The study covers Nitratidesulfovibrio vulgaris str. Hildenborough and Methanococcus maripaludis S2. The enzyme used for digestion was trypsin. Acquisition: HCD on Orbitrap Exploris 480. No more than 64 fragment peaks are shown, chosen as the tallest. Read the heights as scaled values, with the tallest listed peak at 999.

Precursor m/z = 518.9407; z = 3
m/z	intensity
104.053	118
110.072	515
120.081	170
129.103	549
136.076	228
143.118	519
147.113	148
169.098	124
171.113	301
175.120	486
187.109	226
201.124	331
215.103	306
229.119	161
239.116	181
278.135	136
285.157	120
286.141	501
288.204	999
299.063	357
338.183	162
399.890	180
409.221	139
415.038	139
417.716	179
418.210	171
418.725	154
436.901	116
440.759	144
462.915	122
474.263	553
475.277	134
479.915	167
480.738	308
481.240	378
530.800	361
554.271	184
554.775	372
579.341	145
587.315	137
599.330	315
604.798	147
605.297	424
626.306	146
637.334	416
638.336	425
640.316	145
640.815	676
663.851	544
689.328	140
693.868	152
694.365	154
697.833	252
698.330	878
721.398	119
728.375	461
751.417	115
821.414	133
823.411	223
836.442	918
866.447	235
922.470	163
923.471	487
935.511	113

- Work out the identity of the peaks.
  175.120 -> y1, 338.183 -> y2, 409.221 -> y3, 417.716 -> y7²⁺, 474.263 -> y8²⁺, 530.800 -> y9²⁺, 599.330 -> y10²⁺, 399.890 -> y10³⁺, 663.851 -> y11²⁺, 728.375 -> y12²⁺, 229.119 -> b2, 721.398 -> b6, 201.124 -> a2, 110.072 -> immonium H, 136.076 -> immonium Y

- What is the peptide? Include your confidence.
  1) VEEHILGRPDAYR | 0.99
Another precursor seems to contribute: GINVTHVPIAHGEGR, 3+, precursor 519.62. Ions: 171.113 -> b2, 285.157 -> b3, 626.306 -> y6, 836.442 -> y8, 935.511 -> y9